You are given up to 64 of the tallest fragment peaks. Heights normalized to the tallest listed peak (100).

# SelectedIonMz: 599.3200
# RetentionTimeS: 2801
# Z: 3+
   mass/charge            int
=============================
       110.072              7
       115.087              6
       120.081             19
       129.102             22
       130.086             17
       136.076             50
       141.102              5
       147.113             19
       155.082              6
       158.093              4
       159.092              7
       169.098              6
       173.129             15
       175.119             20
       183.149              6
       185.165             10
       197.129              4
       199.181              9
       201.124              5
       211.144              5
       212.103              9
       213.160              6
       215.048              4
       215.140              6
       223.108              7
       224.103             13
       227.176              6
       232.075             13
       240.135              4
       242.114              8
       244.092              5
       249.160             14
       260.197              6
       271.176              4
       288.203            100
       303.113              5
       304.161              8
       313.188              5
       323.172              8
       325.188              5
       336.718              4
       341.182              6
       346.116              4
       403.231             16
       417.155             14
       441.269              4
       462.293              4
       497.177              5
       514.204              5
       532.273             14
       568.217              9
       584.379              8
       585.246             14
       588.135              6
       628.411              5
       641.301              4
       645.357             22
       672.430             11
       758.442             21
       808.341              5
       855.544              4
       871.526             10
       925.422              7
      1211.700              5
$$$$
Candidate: AC[Carbamidomethyl]ANPAPGSVILLEN[Deamidated]LR
P(correct): 0.99
PTMs: carbamidomethylation on C2 and deamidation on N15
Elemental formula: C77H130N22O25S
Precursor mass error: +4.6 ppm
Intensity explained: 57%
Bond coverage: 12 of 16
Species: Homo sapiens
Precursor neutral mass: 1794.938 Da
Fragment ions: internal-PA-CO at 141.102 | internal-PG at 155.082 | y1-NH3 at 158.093 | internal-PA at 169.098 | y1 at 175.119 | internal-VI-CO at 185.165 | internal-IL-CO at 199.181 | internal-NP at 212.103 | internal-VI at 213.160 | internal-PGS-H2O at 224.103 | internal-IL at 227.176 | b2 at 232.075 | internal-PGS at 242.114 | y2-NH3 at 271.176 | y2 at 288.203 | b3 at 303.113 | internal-PAPG at 323.172 | internal-PGSV at 341.182 | internal-C[Carbamidomethyl]AN at 346.116 | y3 at 403.231 | b4 at 417.155 | b5-NH3 at 497.177 | b5 at 514.204 | y4 at 532.273 | b6-NH3 at 568.217 | b6 at 585.246 | y5 at 645.357 | y6 at 758.442 | b9-H2O at 808.341 | y7 at 871.526 | b10 at 925.422 | y11 at 1211.700

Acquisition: The material is from Homo sapiens. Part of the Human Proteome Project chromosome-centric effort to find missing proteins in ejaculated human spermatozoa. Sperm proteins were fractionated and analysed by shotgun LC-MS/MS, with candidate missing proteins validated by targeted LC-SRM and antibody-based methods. Experimental condition: material: ejaculated spermatozoa. The protease used was trypsin. Fragmented using HCD.